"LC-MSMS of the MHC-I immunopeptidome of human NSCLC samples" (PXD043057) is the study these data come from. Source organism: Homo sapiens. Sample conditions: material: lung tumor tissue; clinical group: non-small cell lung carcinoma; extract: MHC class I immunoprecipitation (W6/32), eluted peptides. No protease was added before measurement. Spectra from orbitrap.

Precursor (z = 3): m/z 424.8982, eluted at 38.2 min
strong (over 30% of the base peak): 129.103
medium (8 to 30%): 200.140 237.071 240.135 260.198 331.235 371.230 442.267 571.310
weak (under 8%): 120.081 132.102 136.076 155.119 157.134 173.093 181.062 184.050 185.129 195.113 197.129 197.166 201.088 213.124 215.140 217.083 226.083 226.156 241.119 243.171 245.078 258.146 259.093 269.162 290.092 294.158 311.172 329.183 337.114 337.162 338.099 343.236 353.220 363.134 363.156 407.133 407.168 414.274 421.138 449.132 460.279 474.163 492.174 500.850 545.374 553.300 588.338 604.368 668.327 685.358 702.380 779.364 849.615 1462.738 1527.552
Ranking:
- KEIAENQEAKL, 99%
Calculated mass: 1271.6721 Da
Bonds covered: 9 of 10
Explained peaks: y1 +L = 132.102 | y2 +K = 260.198 | y3 +A = 331.235 | y4 +E = 460.279 | y5 +Q = 588.338 | y6 +N = 702.380 | b2 +KE = 258.146 | b3 +I = 371.230 | b4 +A = 442.267 | b5 +E = 571.310 | b6 +N = 685.358 | y2-NH3 = 243.171 | b2-H2O = 240.135 | b2-NH3 = 241.119 | b3-H2O = 353.220 | b4-NH3^2+ = 213.124 | b5-H2O = 553.300 | b6-NH3 = 668.327 | a3 = 343.236 | a4 = 414.274 | int EAK-H2O = 311.172 | int EAK = 329.183